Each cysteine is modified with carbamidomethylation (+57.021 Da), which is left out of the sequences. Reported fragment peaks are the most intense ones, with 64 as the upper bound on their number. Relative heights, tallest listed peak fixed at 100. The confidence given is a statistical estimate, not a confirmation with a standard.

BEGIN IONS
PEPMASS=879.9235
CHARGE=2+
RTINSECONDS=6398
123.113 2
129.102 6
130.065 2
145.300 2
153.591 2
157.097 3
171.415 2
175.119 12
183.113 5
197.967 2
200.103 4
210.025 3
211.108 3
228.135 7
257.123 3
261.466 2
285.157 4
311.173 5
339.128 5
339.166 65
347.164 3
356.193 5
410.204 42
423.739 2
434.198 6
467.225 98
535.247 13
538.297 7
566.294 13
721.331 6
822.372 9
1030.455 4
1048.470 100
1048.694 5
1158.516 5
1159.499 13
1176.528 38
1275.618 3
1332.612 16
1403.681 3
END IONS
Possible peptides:
* QVQAGVQPETWTSGDR (confidence 0.99)
Explained intensity: 90%; Backbone bonds with an ion: 12 of 15; Protein match: Uncharacterized protein (LtaPh_2209500, A0A640KGX4)
What each peak is:
175.119: y1
347.164: y3
434.198: y4
535.247: y5
721.331: y6
822.372: y7
1048.470: y9
1176.528: y10
1275.618: y11
1332.612: y12
228.135: b2
356.193: b3
1030.455: y9-H2O
1158.516: y10-H2O
1159.499: y10-NH3
211.108: b2-NH3
339.166: b3-NH3
410.204: b4-NH3
467.225: b5-NH3
566.294: b6-NH3
129.102: internal GV-CO
157.097: internal GV
200.103: internal QA
257.123: internal QAG
285.157: internal GVQ

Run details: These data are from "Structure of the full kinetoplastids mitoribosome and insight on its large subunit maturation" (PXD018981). Species in the dataset: Leishmania tarentolae and Trypanosoma cruzi cruzi. Digestion enzyme: trypsin. Source instrument: Q Exactive.